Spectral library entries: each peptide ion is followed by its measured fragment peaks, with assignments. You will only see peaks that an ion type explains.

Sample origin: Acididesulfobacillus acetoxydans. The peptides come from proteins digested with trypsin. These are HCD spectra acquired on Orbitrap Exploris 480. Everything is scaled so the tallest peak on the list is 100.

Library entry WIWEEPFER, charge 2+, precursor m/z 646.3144
> [992.452]=100 (y7)
> [272.177]=63 (a2)
> [806.370]=29 (y6)
> [548.283]=26 (y4)
> [159.092]=25 (imm(W))
> [677.329]=20 (y5)
> [1105.534]=14 (y8)
> [175.120]=12 (y1)
> [300.173]=9 (b2)
> [120.081]=9 (imm(F))
Assignment confidence: almost certain

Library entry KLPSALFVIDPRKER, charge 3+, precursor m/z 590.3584
> [343.211]=100 (y5++)
> [764.440]=79 (y13++)
> [685.415]=25 (y5)
> [120.081]=23 (imm(F))
> [175.120]=11 (y1)
> [509.961]=10 (y13+++)
> [1084.645]=10 (b10)
> [715.913]=9 (y12++)
> [242.188]=8 (b2)
> [820.983]=8 (y14++)
> [672.403]=6 (y11++)
> [516.283]=6 (internal PSALF)
> [185.093]=5 (internal PS)
> [580.336]=5 (y9++)
> [369.218]=5 (internal LPSA)
Assignment confidence: almost certain